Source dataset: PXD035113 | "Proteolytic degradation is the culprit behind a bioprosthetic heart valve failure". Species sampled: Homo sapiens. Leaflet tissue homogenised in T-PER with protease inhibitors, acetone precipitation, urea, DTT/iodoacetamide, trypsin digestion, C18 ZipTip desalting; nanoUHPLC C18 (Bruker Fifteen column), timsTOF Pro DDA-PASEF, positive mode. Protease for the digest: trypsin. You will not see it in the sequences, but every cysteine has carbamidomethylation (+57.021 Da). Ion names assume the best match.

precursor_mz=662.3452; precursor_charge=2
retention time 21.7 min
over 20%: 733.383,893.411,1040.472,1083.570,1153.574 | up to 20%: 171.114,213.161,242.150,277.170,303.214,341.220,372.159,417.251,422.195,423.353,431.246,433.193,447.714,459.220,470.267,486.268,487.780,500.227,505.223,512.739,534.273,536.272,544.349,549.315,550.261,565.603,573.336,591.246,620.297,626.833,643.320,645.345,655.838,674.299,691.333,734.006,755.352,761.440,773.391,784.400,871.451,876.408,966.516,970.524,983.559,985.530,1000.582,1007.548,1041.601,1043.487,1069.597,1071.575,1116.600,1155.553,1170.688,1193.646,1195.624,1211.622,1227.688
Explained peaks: y2 +KR 303.214, y5 +SDD 620.297, y6 +L 733.383, y7 +C 893.411, y8 +F 1040.472, y9 +L 1153.574, y10^2 +V 626.833, b2 +AV 171.114, b7-H2O 773.391, int. VL 213.161, int. LFCL 534.273
ID: AVLFCLSDDKR
Confidence: 0.90
Could also be: nothing close
PTMs: only the fixed ones
Molecular formula: C57H94N16O18S
Calculated monoisotopic mass: 1322.6653 Da
Error: +8.0 ppm
Explained intensity: 43%
Source protein: Cofilin-2 (CFL2, Q9Y281)
Neutral mass: 1322.676 Da